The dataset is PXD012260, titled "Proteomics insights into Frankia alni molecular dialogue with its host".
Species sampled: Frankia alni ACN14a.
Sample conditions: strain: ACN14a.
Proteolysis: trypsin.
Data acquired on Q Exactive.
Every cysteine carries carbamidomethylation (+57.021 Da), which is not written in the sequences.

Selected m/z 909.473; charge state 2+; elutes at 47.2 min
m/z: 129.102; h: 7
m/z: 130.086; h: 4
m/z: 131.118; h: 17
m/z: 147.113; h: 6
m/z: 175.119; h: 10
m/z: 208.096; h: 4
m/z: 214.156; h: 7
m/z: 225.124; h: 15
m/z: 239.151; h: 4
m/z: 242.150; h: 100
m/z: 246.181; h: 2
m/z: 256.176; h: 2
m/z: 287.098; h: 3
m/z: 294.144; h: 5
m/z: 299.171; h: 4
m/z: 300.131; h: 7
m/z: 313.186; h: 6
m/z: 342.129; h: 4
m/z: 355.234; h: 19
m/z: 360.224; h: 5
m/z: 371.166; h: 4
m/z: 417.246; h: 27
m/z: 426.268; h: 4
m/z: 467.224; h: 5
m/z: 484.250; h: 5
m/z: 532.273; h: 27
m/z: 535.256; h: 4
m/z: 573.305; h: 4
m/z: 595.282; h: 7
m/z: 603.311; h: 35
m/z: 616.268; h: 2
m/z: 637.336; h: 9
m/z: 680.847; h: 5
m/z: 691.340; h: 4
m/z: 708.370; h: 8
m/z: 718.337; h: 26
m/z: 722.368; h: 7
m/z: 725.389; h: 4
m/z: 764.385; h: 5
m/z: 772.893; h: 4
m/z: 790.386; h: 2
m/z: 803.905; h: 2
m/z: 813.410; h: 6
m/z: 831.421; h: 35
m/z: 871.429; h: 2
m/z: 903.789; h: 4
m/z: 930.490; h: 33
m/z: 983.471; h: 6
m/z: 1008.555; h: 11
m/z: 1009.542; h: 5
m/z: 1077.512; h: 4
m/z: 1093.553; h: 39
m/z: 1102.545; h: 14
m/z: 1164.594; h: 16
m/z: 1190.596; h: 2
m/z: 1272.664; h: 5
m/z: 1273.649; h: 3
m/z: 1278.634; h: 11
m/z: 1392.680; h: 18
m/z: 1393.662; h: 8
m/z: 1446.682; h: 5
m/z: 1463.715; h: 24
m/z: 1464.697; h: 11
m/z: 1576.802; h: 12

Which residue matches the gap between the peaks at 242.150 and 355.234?
The gap equals 113.084 and corresponds to leucine or isoleucine (L/I), which has a residue mass of 113.084.

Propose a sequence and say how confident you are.
LQIANNAYVLDAN[Deamidated]GNVK (prob. 0.99)

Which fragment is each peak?
147.113  y1
246.181  y2
360.224  y3
417.246  y4
532.273  y5
603.311  y6
718.337  y7
831.421  y8
930.490  y9
1093.553  y10
1164.594  y11
1278.634  y12
1392.680  y13
1463.715  y14
1576.802  y15
242.150  b2
355.234  b3
426.268  b4
725.389  b7
129.102  y1-H2O
130.086  y1-NH3
813.410  y8-H2O
1446.682  y14-NH3
225.124  b2-NH3
637.336  b6-NH3
708.370  b7-NH3
871.429  b8-NH3
214.156  a2
287.098  internal N[Deamidated]GN
299.171  internal IAN
300.131  internal ANN
313.186  internal QIA
371.166  internal ANNA

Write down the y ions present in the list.
y1, y2, y3, y4, y5, y6, y7, y8, y9, y10, y11, y12, y13, y14 and y15.

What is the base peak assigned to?
m/z: 242.150 | Ion: b2 | Description: the first 2 residues (LQ), charge 1+

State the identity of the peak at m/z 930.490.
m/z 930.490 is assigned as y9, that is, the last 9 residues (VLDANGNVK), charge 1+.